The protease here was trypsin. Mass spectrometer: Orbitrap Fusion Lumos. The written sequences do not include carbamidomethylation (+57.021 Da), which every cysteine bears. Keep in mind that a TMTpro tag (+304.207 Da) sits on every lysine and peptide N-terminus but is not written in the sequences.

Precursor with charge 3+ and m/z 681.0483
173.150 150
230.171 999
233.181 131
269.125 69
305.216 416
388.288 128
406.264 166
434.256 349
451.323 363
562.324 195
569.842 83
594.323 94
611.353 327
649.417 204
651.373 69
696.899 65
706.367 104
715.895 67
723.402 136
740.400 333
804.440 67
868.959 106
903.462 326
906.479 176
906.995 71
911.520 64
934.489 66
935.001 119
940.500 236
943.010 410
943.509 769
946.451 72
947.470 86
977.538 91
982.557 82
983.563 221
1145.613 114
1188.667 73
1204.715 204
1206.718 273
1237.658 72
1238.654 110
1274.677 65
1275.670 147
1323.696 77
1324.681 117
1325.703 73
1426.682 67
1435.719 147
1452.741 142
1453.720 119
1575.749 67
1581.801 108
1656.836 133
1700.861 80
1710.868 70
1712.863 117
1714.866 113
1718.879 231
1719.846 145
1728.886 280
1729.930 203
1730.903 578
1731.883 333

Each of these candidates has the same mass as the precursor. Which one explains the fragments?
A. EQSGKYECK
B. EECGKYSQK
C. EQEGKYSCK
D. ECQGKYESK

A fits best.

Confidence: very high
Assignments:
  305.216 cleaved tag
  406.264 a1
  434.256 b1
  451.323 y1
  562.324 b2
  569.842 b5++
  594.323 y2-NH3
  611.353 y2
  651.373 b6++
  696.899 y6++
  706.367 b4
  715.895 b7++
  740.400 y3
  804.440 y8++
  903.462 y4